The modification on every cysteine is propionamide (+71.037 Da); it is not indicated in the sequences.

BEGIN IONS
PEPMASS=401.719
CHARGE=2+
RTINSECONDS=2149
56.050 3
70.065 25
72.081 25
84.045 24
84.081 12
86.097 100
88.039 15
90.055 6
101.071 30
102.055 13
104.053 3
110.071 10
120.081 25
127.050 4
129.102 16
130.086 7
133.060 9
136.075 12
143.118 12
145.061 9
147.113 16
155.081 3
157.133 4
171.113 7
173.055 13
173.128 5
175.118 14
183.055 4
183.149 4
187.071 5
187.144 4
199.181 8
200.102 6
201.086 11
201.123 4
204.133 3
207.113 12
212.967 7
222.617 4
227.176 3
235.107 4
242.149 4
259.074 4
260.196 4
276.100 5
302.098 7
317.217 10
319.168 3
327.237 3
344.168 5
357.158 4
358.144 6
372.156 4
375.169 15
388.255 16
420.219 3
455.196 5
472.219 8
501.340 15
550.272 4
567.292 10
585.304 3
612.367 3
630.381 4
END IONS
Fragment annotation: y1+ at 147.113 | y2+ at 260.196 | y3+ at 317.217 | y4+ at 388.255 | y5+ at 501.340 | y6+ at 630.381 | b2+ at 173.055 | b3+ at 302.098 | y1-H2O+ at 129.102 | y1-NH3+ at 130.086 | y6-H2O+ at 612.367 | a1+ at 88.039 | a2+ at 145.061 | internal LAG at 242.149 | Imm-E-H2O at 84.045 | Imm-K-NH3 at 84.081 | Imm-L/I at 86.097 | Imm-E at 102.055
Proposed peptides:
* DGELAGLK (99%)
Formula: C34H59N9O13
Theoretical neutral mass: 801.4232 Da
Explained intensity: 45%
Cleavages seen: 6 of 7
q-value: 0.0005
From protein: Nuclear mitotic apparatus protein 1 (NUMA1, A0ABI0P0E9)
Organism: Bos taurus
Neutral mass: 801.423 Da
Residues the ladder does not order: D1-G2

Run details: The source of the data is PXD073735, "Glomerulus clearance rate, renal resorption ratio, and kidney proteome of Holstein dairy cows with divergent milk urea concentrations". The sample originates from Bos taurus. Conditions of this sample: strain: German Holstein; material: kidney cortex and medulla; medium: total mixed ration, 15% crude protein. Digested with trypsin. Acquired on Q Exactive HF.